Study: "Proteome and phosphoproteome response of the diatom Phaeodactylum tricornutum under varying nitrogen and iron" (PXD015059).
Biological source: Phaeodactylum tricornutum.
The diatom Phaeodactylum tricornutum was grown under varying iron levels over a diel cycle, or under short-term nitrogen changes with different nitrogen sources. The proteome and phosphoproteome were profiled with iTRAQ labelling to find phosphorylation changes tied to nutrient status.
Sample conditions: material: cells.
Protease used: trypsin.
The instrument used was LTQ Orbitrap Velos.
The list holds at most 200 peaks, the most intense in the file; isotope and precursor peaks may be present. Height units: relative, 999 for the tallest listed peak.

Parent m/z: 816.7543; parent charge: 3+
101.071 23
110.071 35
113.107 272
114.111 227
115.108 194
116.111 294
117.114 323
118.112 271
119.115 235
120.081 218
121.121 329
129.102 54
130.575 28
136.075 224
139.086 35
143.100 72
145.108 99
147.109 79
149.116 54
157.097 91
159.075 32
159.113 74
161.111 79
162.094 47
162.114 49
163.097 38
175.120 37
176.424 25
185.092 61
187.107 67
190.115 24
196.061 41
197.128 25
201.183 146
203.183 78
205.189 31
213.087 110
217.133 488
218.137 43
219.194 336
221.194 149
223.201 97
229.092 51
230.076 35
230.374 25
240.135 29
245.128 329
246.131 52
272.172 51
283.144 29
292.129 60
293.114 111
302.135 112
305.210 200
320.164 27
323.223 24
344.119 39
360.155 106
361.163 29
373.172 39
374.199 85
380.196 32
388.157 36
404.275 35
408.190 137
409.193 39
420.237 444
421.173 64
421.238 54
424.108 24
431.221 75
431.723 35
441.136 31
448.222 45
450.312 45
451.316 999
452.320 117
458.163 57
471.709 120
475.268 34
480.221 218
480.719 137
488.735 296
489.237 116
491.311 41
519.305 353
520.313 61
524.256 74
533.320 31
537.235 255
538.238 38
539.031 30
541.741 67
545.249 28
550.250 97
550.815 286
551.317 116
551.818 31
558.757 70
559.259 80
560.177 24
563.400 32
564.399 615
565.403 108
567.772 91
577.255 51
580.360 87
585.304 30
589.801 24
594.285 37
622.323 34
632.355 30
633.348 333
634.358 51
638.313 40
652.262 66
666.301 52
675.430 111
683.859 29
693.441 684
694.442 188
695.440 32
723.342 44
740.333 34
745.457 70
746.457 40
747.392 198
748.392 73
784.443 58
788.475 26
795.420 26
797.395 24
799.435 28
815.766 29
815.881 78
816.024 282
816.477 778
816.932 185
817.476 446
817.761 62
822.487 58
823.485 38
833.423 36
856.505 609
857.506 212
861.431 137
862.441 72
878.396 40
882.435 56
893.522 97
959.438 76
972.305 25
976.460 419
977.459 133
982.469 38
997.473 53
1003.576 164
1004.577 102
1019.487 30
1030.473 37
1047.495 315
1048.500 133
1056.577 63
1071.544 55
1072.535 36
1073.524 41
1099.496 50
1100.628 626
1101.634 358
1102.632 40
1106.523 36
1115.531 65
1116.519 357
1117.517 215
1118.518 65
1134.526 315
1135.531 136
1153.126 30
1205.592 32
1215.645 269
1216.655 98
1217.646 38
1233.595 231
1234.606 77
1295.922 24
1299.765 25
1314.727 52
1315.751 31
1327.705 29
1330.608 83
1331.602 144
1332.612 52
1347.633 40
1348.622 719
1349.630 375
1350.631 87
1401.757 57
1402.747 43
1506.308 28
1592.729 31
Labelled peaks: y1 +K[+304.2054] (451.316) | y2 +I (564.399) | y3 +E (693.441) | y4 +Y (856.505) | y5 +F (1003.576) | y6 +P (1100.628) | y6++ (550.815) | y7 +D (1215.645) | y8 +V (1314.727) | y9 +S (1401.757) | b1 +[+304.2054]-D (420.237) | b2 +V (519.305) | b3 +N (633.348) | b4 +N (747.392) | b5 +N (861.431) | b6 +D (976.460) | b7 +A (1047.495) | b8 +S (1134.526) | b9 +V (1233.595) | b10 +D (1348.622) | b12 +PF (1592.729) | y3-H2O (675.430) | b6-NH3 (959.438) | b7-NH3 (1030.473) | b8-H2O (1116.519) | b10-H2O (1330.608) | b10-NH3 (1331.602) | a2 (491.311) | internal AS (159.075) | internal SV-CO (159.113) | internal DP-CO (185.092) | internal SV (187.107) | internal DP (213.087) | internal PF-CO (217.133) | internal NN (229.092) | internal ND (230.076) | internal PF (245.128) | internal YE (293.114) | internal SVD (302.135) | internal NND (344.119) | internal DPF (360.155) | internal DASV (373.172) | internal PFY (408.190) | internal NNND (458.163) | internal PFYE (537.235) | imm(Y) (136.075) | whole tag (305.210) | reporter ion (113.107) | reporter ion (114.111) | reporter ion (115.108) | reporter ion (116.111) | reporter ion (117.114) | reporter ion (118.112) | reporter ion (119.115) | reporter ion (121.121) | internal PF-CO isotope (218.137) | internal PF isotope (246.131) | internal PFY isotope (409.193) | b1 isotope (421.238) | y1 isotope (452.320) | b2 isotope (520.313) | internal PFYE isotope (538.238) | y6++ isotope (551.317) | y6++ 2nd isotope (551.818) | y2 isotope (565.403) | y3 isotope (694.442) | y3 2nd isotope (695.440) | b4 isotope (748.392) | y4 isotope (857.506) | b5 isotope (862.441) | b6 isotope (977.459) | y5 isotope (1004.577) | b7 isotope (1048.500) | y6 isotope (1101.634) | y6 2nd isotope (1102.632) | b8-H2O isotope (1117.517) | b8-H2O 2nd isotope (1118.518) | b8 isotope (1135.531) | y7 isotope (1216.655) | b9 isotope (1234.606) | b10-NH3 isotope (1332.612) | b10 isotope (1349.630) | b10 2nd isotope (1350.631)
Top candidate: [+304.2054]-DVNNNDASVDPFYEIK[+304.2054]
Match confidence: firm, 99%
Theoretical neutral mass: 2447.2430 Da
Error: -0.8 ppm
Share of listed intensity explained: 67%
Backbone bonds with an ion: 15 of 15
Protein's organism: Phaeodactylum tricornutum
Observed mass: 2447.241 Da
Residues whose order the peaks leave open: none